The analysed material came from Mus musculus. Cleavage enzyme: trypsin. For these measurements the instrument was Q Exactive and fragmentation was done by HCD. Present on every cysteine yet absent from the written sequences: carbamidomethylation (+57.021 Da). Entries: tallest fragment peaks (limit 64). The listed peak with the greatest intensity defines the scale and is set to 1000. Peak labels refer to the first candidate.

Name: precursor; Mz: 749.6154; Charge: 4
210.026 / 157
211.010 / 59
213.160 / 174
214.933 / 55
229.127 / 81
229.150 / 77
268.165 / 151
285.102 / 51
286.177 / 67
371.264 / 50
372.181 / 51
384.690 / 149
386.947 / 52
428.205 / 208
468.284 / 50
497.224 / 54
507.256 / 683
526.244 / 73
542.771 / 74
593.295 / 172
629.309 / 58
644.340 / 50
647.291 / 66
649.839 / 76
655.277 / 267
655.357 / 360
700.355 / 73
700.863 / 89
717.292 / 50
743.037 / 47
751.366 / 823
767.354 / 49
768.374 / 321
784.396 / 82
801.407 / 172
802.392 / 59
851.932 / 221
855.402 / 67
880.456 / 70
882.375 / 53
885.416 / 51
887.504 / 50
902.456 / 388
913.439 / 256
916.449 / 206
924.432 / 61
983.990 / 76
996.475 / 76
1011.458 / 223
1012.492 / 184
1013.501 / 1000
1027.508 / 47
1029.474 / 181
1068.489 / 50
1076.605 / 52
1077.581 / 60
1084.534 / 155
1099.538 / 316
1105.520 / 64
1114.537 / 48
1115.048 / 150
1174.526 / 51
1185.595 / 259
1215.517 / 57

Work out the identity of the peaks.
916.449 is y8; 1013.501 is y9 +P; 507.256 is y9++; 1084.534 is y10 +A; 542.771 is y10++; 1185.595 is y11 +T; 593.295 is y11++; 649.839 is y12++ +I; 700.355 is y13++ +T; 801.407 is y15++ +TT; 851.932 is y16++ +T; 902.456 is y17++ +T; 983.990 is y18++ +Y; 1027.508 is y19++ +S; 1114.537 is y21++ +SS; 285.102 is b2 +HM[Oxidation]; 526.244 is b4 +LQ; 768.374 is b6 +EI; 384.690 is b6++; 855.402 is b7 +S; 428.205 is b7++; 1029.474 is b9 +SS; 647.291 is b11++ +YT; 996.475 is y9-NH3; 1105.520 is y21-H2O++; 924.432 is b8-H2O; 1011.458 is b9-H2O; 1174.526 is b10-H2O; 268.165 is int ITA-H2O; 286.177 is int ITA; 700.863 is y13++ 13C

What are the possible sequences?
HM[Oxidation]LQEISSSYTTTTTITAPPSGNEREK
Match probability: 90%
Runners-up: H[Oxidation]MLQEISSSYTTTTTITAPPSGNEREK - 5%
Same sequence; the site is what is uncertain.

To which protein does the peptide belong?
Acyl-CoA desaturase 1 (Scd1, P13516), residues 4 to 30.

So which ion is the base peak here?
For m/z 1013.501, the assignment is y9: the last 9 residues (PPSGNEREK), charge 1+.

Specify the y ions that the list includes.
y8, y9, y10, y11, y12, y13, y15, y16, y17, y18, y19 and y21.